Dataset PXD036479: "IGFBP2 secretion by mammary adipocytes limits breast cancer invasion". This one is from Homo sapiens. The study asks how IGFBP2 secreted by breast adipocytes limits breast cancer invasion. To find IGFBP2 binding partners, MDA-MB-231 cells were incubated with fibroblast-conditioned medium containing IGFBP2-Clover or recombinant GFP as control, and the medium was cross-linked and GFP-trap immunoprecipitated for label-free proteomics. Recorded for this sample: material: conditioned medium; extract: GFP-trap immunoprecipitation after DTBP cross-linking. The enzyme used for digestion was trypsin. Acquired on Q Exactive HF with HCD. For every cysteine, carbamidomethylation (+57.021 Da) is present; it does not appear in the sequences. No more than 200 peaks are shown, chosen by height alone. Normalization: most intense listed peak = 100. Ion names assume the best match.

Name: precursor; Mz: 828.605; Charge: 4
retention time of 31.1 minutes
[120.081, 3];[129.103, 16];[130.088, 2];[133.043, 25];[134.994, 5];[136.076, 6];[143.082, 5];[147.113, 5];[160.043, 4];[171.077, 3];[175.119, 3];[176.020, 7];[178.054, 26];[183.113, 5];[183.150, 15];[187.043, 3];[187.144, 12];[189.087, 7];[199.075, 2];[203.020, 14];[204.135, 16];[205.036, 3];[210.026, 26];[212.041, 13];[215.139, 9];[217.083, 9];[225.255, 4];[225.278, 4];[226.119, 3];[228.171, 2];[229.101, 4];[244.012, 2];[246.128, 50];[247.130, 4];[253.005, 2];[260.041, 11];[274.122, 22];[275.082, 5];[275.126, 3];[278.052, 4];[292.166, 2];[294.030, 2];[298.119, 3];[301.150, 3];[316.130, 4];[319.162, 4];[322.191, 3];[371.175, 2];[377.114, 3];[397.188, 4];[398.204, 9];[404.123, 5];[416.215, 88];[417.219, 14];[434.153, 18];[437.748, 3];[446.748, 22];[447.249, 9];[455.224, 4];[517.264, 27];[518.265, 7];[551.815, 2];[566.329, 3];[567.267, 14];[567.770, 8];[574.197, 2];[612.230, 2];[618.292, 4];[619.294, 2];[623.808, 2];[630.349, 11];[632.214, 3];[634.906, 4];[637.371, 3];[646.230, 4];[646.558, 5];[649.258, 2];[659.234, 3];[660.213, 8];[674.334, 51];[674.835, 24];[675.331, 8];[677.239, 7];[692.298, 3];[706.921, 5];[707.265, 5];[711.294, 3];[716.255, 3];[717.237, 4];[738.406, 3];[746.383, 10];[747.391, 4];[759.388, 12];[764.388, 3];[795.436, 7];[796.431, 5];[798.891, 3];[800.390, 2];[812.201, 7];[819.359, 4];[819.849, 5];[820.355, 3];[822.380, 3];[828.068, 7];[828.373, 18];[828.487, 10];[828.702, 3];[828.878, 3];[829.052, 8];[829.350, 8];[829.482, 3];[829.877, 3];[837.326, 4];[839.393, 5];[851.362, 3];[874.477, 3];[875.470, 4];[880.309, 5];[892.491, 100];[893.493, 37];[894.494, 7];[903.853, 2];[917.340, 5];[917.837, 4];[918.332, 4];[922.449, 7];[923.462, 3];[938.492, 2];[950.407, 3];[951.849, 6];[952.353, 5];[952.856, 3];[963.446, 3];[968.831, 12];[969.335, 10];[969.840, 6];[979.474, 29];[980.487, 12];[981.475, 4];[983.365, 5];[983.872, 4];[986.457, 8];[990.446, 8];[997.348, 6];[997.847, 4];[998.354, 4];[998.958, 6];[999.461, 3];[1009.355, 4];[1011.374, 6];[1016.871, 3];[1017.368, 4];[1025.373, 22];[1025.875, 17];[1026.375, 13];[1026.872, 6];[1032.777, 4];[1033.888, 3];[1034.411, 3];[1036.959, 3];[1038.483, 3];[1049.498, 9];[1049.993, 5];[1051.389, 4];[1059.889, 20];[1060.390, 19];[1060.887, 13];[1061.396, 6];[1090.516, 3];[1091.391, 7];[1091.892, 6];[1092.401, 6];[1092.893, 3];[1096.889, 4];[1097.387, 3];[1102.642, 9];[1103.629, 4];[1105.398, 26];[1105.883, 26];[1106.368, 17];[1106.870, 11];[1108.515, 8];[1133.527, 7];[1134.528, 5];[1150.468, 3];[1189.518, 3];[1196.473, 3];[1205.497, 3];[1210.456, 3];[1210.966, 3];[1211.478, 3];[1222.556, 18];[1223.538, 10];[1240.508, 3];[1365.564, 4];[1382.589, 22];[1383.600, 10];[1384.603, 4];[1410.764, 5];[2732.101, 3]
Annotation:
| m/z | ion |
|---|---|
| 129.103 | y1-H2O |
| 130.088 | y1-NH3 |
| 133.043 | C(cam) immonium |
| 136.076 | Y immonium |
| 147.113 | y1 |
| 189.087 | a2 |
| 199.075 | b2-H2O |
| 217.083 | b2 |
| 301.150 | internal TAQ |
| 371.175 | internal LCP |
| 377.114 | b3 |
| 437.748 | y8-H2O²⁺ |
| 446.748 | y8²⁺ |
| 447.249 | y8²⁺+i |
| 455.224 | internal PGTAQ |
| 551.815 | y10²⁺ |
| 566.329 | y4 |
| 618.292 | internal PGTAQY |
| 619.294 | internal PGTAQY+i |
| 637.371 | y5 |
| 646.230 | b16³⁺ |
| 646.558 | b16³⁺+i |
| 738.406 | y6 |
| 795.436 | y7 |
| 812.201 | b6 |
| 874.477 | y8-H2O |
| 875.470 | y8-NH3 |
| 892.491 | y8 |
| 893.493 | y8+i |
| 894.494 | y8+2i |
| 968.831 | b16²⁺ |
| 969.335 | b16²⁺+i |
| 969.840 | b16²⁺+2i |
| 1016.871 | b17-NH3²⁺ |
| 1017.368 | b17-NH3²⁺+i |
| 1025.373 | b17²⁺ |
| 1025.875 | b17²⁺+i |
| 1026.375 | b17²⁺+2i |
| 1026.872 | b17²⁺+3i |
| 1096.889 | b18-NH3²⁺ |
| 1097.387 | b18-NH3²⁺+i |
| 1102.642 | y10 |
| 1105.398 | b18²⁺ |
| 1210.456 | b20²⁺ |
| 1210.966 | b20²⁺+i |
| 1211.478 | b20²⁺+2i |
Suggested sequence: SECCCDGGRGWGHQCELCPLPGTAQYKK (probable)
Modifications: only the fixed ones; Elemental formula: C135H207N43O45S5; Share of listed intensity explained: 27%; Backbone bonds with an ion: 12 of 27; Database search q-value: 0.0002; From protein: Fibrillin-2 (FBN2, P35556); Protein positions: 2408-2435; Organism: Homo sapiens